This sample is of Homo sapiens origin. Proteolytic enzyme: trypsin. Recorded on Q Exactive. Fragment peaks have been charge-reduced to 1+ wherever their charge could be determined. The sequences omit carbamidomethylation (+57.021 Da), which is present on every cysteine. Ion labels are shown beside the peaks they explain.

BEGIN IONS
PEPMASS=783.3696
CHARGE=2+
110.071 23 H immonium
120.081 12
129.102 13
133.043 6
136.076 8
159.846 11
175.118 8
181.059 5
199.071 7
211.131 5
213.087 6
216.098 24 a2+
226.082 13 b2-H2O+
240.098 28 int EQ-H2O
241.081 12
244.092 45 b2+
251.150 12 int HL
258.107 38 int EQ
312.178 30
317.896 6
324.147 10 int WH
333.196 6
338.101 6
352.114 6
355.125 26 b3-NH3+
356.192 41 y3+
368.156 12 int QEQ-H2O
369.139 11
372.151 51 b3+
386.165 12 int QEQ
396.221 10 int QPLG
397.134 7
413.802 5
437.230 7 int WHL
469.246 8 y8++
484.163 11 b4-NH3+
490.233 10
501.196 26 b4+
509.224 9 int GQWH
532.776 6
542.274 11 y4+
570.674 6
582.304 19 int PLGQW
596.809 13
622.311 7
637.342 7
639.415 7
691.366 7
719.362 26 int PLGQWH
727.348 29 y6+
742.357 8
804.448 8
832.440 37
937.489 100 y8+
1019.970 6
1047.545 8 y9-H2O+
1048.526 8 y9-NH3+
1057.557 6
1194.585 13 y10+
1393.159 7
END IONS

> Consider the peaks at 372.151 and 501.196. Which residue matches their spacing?
The difference is 129.045, which corresponds to glutamate (E), residue mass 129.043.

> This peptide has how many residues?
13 amino acid residues.

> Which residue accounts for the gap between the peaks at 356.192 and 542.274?
A residue mass of 186.079, that of tryptophan (W), matches the observed gap of 186.082.

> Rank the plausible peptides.
NEQEQPLGQWHLS, 99%